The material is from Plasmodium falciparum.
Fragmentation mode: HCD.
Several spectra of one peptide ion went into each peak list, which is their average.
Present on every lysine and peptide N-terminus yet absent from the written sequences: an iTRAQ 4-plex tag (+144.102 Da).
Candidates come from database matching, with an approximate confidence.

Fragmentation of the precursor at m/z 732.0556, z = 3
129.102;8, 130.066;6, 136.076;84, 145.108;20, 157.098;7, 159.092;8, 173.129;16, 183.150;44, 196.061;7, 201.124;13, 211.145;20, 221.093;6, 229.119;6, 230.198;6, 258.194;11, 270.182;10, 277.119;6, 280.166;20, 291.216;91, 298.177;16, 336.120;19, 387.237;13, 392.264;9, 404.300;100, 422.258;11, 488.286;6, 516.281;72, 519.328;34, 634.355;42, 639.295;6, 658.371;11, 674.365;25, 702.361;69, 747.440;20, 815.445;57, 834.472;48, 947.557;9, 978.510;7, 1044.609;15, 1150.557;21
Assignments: {"291.22": "y1", "404.30": "y2", "519.33": "y3", "634.36": "y4", "747.44": "y5", "834.47": "y6", "947.56": "y7", "1044.61": "y8", "258.19": "b1", "387.24": "b2", "516.28": "b3", "702.36": "b4", "815.45": "b5", "978.51": "b6", "1150.56": "b8", "230.20": "a1", "488.29": "a3", "674.37": "a4", "173.13": "LS-CO internal", "183.15": "PL-CO internal", "201.12": "LS internal", "211.15": "PL internal", "221.09": "YG internal", "229.12": "ID internal", "280.17": "PLS-H2O internal", "298.18": "PLS internal", "336.12": "YGD internal", "136.08": "Imm-Y", "159.09": "Imm-W", "145.11": "cleaved tag"}
Potential peptides:
1) IEEWLYGDPLSIDDLK [99%]
Elemental formula: C96[13C]6H156N20[15N]2O31; Intensity explained: 92%; Cleavages seen: 14 of 15